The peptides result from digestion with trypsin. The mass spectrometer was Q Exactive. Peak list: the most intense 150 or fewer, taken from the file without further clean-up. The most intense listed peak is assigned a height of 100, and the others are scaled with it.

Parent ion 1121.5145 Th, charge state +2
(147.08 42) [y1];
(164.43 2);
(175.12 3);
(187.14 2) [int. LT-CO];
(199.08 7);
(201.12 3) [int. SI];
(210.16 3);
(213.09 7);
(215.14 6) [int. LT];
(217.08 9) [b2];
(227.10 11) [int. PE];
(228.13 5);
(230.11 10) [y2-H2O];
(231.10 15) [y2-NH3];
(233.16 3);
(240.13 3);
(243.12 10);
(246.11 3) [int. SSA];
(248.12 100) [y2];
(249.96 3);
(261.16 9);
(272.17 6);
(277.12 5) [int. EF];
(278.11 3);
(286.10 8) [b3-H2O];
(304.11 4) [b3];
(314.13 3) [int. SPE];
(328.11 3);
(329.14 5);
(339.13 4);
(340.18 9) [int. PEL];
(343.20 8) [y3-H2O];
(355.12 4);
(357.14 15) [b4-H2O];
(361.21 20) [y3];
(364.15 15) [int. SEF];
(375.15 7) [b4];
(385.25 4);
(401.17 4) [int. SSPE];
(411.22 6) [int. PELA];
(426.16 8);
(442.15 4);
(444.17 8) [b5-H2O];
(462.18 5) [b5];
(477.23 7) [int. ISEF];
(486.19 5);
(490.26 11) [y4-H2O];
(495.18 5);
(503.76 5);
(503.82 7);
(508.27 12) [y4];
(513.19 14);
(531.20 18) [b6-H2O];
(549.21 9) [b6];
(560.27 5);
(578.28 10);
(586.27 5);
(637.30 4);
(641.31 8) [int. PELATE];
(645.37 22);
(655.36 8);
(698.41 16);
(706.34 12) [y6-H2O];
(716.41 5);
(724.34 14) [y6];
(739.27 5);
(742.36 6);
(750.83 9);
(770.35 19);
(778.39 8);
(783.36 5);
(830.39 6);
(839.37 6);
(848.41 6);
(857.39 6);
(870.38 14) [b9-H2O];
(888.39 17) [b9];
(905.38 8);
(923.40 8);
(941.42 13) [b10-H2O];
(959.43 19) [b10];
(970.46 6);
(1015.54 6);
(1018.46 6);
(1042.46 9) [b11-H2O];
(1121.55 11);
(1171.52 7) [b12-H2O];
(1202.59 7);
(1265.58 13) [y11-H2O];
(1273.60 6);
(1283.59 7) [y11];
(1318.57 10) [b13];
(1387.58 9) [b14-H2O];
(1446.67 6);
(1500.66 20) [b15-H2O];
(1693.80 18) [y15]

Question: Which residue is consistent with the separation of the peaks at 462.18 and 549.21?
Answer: They sit 87.03 apart, and that matches serine (S) (residue mass 87.03).

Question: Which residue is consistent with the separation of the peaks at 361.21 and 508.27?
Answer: The gap is 147.06, which matches phenylalanine (F), residue mass 147.07.

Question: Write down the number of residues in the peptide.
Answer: The peptide is 21 residues long.

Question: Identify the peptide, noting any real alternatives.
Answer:
1. ESSASSPELATEESISEFLTQ 99%

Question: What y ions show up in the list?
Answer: y1, y2, y3, y4, y6, y11 and y15.

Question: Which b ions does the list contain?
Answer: b2, b3, b4, b5, b6, b9, b10 and b13.

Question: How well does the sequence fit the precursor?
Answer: The deviation from the calculated m/z of 1121.5159 is -1.2 ppm.